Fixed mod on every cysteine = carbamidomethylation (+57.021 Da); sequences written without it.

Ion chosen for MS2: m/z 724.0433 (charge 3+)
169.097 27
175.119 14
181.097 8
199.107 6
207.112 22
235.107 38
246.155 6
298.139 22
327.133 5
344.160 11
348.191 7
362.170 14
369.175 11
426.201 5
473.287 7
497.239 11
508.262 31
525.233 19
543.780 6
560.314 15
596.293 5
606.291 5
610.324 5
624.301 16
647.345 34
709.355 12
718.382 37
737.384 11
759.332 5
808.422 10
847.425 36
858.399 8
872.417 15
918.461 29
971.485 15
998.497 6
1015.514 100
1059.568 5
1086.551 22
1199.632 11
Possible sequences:
1. YALPTYYVIAPAEASSNLAR, near certain, 99%
Precursor error: -1.2 ppm; Intensity explained: 92%; Bond coverage: 15 of 19; Source protein: Glutamyl-tRNA(Gln) amidotransferase subunit A (gatA, Q5LP80); Position in protein: 309-328; Taxon: Ruegeria pomeroyi; Observed mass: 2169.108 Da; Order not fixed by the main ion series: Y1-A2, P4-Y6, N17-L18
Peak assignments: 169.097 int. AP | 175.119 y1 | 181.097 int. PT-H2O | 199.107 int. PT | 207.112 a2 | 235.107 b2 | 246.155 y2 | 298.139 int. PAE | 327.133 int. YY | 344.160 int. PTY-H2O | 348.191 b3 | 362.170 int. PTY | 369.175 int. APAE | 426.201 int. YYV | 473.287 y4 | 508.262 y10++ | 525.233 int. PTYY | 543.780 y11++ | 560.314 y5 | 624.301 int. PTYYV | 647.345 y6 | 709.355 b6 | 718.382 y7 | 737.384 int. PTYYVI | 847.425 y8 | 872.417 b7 | 918.461 y9 | 971.485 b8 | 998.497 y10-NH3 | 1015.514 y10 | 1086.551 y11 | 1199.632 y12

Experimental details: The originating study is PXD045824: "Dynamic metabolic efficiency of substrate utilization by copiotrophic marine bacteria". Organisms in this study: Alteromonas macleodii and Ruegeria pomeroyi DSS-3. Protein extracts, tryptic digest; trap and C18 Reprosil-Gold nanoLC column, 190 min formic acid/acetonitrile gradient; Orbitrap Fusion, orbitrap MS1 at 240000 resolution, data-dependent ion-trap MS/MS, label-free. Sample details: strain: DSS-3; material: cells; medium: acetate. Protein cleavage by trypsin. Acquisition instrument: Orbitrap Fusion.